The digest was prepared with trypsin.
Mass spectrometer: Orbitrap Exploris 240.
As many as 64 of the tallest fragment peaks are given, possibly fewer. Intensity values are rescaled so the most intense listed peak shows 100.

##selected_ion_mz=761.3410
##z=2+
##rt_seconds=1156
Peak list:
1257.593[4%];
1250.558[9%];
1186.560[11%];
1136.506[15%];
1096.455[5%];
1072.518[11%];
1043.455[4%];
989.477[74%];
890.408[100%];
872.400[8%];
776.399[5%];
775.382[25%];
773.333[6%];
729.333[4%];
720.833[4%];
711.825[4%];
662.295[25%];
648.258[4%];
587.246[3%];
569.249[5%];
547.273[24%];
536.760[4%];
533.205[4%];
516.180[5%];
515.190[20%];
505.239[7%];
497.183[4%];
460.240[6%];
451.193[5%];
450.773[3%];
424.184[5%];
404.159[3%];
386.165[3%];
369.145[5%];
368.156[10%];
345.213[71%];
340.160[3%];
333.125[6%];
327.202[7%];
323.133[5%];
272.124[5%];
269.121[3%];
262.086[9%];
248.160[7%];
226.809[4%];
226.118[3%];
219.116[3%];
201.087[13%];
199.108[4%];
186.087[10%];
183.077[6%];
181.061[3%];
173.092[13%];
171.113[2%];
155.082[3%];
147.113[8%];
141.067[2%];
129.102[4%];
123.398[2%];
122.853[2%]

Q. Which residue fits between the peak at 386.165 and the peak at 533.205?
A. A gap of 147.040 fits methionine (M) with oxidation, residue mass 147.035.

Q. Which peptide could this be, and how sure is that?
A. EAANM[+15.9949]VDLDSDPTK
ID confidence: confident, 99%

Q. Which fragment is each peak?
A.
y1 147.113
y2 248.160
y3 345.213
y4 460.240
y5 547.273
y6 662.295
y7 775.382
y8 890.408
y9 989.477
y10 1136.506
y11 1250.558
b2 201.087
b3 272.124
b4 386.165
b5 533.205
y1-H2O 129.102
y3-H2O 327.202
y8-H2O 872.400
y10-CH4SO 1072.518
y11-CH4SO 1186.560
y12-CH4SO 1257.593
b2-H2O 183.077
b4-H2O 368.156
b4-NH3 369.145
b5-H2O 515.190
b5-NH3 516.180
a2 173.092
internal PT-CO 171.113
internal AN 186.087
internal PT 199.108
internal NM[+15.9949] 262.086
internal ANM[+15.9949] 333.125
internal AANM[+15.9949] 404.159

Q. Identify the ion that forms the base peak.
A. What appears at m/z 890.408 is y8, namely the last 8 residues (DLDSDPTK), charge 1+.

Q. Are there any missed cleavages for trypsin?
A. Missed sites: 0.